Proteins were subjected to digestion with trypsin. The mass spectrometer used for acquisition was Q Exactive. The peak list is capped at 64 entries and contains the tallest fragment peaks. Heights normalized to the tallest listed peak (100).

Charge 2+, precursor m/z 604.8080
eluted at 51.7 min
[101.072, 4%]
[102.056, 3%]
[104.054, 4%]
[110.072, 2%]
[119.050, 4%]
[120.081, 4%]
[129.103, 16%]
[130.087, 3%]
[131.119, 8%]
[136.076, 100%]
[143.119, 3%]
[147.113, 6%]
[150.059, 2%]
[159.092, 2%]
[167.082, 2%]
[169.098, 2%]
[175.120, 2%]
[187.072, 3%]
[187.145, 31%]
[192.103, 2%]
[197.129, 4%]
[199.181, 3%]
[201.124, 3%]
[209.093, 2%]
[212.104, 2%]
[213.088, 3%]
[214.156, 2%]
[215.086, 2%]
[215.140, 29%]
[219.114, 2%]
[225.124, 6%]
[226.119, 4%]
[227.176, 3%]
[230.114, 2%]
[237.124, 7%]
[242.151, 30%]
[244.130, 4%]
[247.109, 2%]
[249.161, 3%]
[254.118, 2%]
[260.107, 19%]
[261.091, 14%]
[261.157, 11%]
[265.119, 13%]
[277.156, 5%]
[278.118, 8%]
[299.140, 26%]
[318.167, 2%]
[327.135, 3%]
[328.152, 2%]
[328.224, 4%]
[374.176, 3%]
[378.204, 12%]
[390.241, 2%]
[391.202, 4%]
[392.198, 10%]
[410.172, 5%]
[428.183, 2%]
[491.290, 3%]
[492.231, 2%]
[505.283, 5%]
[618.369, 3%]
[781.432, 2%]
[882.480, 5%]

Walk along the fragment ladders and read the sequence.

In neutral form, the 2+ precursor at m/z 604.8080 has a mass of 1207.601 Da.

y-ion series, C-terminus onward, starting at 19.018 (water plus a proton):
y1 147.113: +128.095 = K
y2 261.157: +114.044 = N
y3 392.198: +131.041 = M
y4 505.283: +113.085 = L/I
y5 618.369: +113.086 = L/I
y6 781.432: +163.063 = Y
y7 882.480: +101.048 = T
Between the last y ion and the whole peptide (MH+): 326.13 = a gap consistent with Y + Y

b series, N-terminal end first, starting from the mass of a proton (1.007):
b2 327.135: +326.128 = a gap consistent with Y + Y
b3 428.183: +101.048 = T

Reading, N- to C-terminus: [gap 326.128]TYLLMNK (unresolved stretches are given as masses). Leu and Ile weigh the same, so both are written L.

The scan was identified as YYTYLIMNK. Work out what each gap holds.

326.128: YY, 326.127 by calculation
Its calculated mass is 1207.595 Da, and the precursor gives 1207.601.

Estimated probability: 0.99
What each peak is: 147.113 y1, 261.157 y2, 392.198 y3, 505.283 y4, 618.369 y5, 781.432 y6, 882.480 y7, 327.135 b2, 428.183 b3, 129.103 y1-H2O, 130.087 y1-NH3, 244.130 y2-NH3, 410.172 b3-H2O, 299.140 a2, 378.204 int TYL, 390.241 int YLI, 491.290 int TYLI, 104.054 Imm-M, 136.076 Imm-Y